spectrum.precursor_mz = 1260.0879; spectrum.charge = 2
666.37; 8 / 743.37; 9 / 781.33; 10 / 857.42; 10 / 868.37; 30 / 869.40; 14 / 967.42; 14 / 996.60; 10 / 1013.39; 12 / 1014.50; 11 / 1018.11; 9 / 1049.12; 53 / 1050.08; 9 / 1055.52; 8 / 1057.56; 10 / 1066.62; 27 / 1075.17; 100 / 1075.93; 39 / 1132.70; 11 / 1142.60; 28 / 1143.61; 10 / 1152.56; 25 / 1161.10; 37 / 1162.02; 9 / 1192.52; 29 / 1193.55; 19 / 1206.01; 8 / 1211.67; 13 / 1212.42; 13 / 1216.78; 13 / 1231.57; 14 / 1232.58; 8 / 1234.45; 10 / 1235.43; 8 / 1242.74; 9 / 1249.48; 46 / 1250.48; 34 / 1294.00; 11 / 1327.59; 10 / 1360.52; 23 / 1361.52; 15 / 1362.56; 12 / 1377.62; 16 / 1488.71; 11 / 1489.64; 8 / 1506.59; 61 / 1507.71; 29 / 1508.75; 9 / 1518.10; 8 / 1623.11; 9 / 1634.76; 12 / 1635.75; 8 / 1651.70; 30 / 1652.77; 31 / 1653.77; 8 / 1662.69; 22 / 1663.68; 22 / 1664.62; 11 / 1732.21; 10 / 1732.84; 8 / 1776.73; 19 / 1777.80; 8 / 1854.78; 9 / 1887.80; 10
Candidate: VVGDPFQNGVEQGPQVSDEQFDK
How sure: 0.99
Could also be: none found
Formula: C109H163N29O40
Protein: Aldehyde dehydrogenase domain-containing protein (KP509_01G030900, A0A8T2VBX4)
Position in protein: 399-421
Protein's organism: Ceratopteris richardii
Precursor neutral mass: 2518.161 Da
Ion assignments: 666.37 -> y5, 781.33 -> y6, 868.37 -> y7, 967.42 -> y8, 1192.52 -> y10, 1249.48 -> y11, 1377.62 -> y12, 1506.59 -> y13, 1662.69 -> y15, 1776.73 -> y16, 1075.17 -> y19++, 1132.70 -> y20++, 1161.10 -> y21++, 743.37 -> b7, 857.42 -> b8, 1013.39 -> b10, 1142.60 -> b11, 1327.59 -> b13, 1651.70 -> b16, 1360.52 -> y12-NH3, 1887.80 -> y17-NH3, 1634.76 -> b16-NH3, 869.40 -> y7 isotope, 1143.61 -> b11 isotope, 1193.55 -> y10 isotope, 1250.48 -> y11 isotope, 1361.52 -> y12-NH3 isotope, 1507.71 -> y13 isotope, 1635.75 -> b16-NH3 isotope, 1652.77 -> b16 isotope, 1663.68 -> y15 isotope, 1777.80 -> y16 isotope

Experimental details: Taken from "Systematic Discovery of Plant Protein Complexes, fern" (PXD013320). The sample is from Ceratopteris richardii. Experimental condition: run type: fraction series; material: frond extract; extract: native extract, size exclusion chromatography. The protein sample was treated with trypsin for digestion. Analysis was carried out on Orbitrap Fusion. Fragment tolerance: 0.5 m/z.